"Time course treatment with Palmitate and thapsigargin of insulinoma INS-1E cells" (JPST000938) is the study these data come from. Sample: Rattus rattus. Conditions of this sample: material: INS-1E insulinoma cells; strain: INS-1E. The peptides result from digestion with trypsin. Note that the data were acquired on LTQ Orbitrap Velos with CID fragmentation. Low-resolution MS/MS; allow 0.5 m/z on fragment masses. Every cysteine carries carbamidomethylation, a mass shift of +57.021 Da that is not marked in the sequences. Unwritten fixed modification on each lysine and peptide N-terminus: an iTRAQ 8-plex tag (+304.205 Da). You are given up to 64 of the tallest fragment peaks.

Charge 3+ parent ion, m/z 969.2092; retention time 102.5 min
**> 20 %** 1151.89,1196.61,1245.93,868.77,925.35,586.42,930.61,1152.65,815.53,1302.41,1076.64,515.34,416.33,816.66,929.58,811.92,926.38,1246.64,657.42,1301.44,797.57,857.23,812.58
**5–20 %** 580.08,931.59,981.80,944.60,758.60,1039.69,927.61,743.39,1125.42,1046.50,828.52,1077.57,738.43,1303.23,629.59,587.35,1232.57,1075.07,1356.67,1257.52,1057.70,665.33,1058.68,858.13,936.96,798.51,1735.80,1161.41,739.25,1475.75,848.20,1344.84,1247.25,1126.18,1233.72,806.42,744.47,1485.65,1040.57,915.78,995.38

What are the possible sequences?
IVVQGEPGDEFFIILEGTAAVLQR, probability 0.90

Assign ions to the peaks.
  416.33 y3
  515.34 y4
  586.42 y5
  587.35 y5 isotope
  657.42 y6
  758.60 y7
  797.57 y8-H2O
  811.92 b12(2+)
  815.53 y8
  868.77 b13(2+)
  925.35 b14(2+)
  930.61 b6
  931.59 b6 isotope
  944.60 y9
  981.80 b15(2+)
  1039.69 y10-H2O
  1057.70 y10
  1125.42 b18(2+)
  1151.89 b19-H2O(2+)
  1196.61 b20(2+)
  1245.93 b21(2+)
  1302.41 b22(2+)
  1475.75 b11

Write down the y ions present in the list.
y3, y4, y5, y6, y7, y8, y9 and y10.

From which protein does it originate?
cAMP-dependent protein kinase type I-alpha regulatory subunit (Prkar1a, P09456, Rattus norvegicus), residues 282 to 305 (not unique: other genes encoding it, 1).

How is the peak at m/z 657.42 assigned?
m/z: 657.42 | Ion: y6 | Description: the last 6 residues (AAVLQR), charge 1+